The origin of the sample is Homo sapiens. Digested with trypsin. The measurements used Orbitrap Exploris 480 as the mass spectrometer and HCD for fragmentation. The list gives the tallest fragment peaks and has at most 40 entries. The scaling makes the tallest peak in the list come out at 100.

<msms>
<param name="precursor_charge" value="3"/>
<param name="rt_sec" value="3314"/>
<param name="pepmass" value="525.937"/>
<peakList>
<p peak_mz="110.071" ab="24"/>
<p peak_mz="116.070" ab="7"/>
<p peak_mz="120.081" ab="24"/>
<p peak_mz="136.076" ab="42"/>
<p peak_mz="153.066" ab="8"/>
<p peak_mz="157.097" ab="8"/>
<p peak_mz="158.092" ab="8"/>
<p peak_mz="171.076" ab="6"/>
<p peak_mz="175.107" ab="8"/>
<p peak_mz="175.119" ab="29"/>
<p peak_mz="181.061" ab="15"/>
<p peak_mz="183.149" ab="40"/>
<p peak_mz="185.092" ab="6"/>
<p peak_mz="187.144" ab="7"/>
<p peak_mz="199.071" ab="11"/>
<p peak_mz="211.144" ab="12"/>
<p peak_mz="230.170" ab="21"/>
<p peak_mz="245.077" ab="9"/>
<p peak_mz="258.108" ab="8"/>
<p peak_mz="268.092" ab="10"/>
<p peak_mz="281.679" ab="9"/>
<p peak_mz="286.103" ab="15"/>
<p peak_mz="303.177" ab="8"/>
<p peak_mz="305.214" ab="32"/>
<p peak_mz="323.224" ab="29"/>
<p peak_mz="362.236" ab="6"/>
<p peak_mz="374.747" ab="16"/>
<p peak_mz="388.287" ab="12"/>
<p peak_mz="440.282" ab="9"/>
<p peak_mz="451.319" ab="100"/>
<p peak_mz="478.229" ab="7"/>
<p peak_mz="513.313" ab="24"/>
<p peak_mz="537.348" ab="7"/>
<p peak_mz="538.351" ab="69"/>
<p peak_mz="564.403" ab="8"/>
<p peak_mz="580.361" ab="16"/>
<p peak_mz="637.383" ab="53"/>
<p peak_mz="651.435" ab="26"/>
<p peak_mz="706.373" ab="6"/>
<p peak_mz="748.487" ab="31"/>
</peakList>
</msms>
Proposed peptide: TTQFSC(cam)TLGEK(tmtpro) (0.80)
Annotation:
120.081: imm F
175.107: a2+
185.092: b2-H2O+
281.679: y2-H2O++
305.214: intact tag
451.319: y1+
478.229: b4+
580.361: y2+
637.383: y3+